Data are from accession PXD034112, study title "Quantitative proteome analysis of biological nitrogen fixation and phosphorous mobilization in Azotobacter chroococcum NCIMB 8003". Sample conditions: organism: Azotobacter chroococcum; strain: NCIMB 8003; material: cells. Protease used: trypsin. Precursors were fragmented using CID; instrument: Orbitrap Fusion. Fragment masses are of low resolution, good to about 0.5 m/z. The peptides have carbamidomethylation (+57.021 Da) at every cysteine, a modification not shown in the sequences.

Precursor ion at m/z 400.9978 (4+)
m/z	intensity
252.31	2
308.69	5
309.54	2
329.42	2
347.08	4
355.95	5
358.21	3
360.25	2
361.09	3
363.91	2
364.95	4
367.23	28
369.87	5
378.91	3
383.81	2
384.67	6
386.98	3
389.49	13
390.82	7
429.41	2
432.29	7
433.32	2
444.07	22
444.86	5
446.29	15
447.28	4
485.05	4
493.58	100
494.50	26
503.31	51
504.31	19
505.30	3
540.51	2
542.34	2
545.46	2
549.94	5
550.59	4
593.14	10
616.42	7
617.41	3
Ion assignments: y4 = 432.29 | y5 +A = 503.31 | b8++ = 444.07 | b10+++ +VL = 367.23 | y10++ or b9++ = 493.58 | y4 13C = 433.32 | y5 13C = 504.31
Possible peptides: {"KKM[Oxidation]LVGVNVLADAVK": "99%"}
Mass error: +14.9 ppm
Bonds covered: 3 of 14
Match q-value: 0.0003
Order not fixed by the main ion series: K1-N8, V9-L10, D12-K15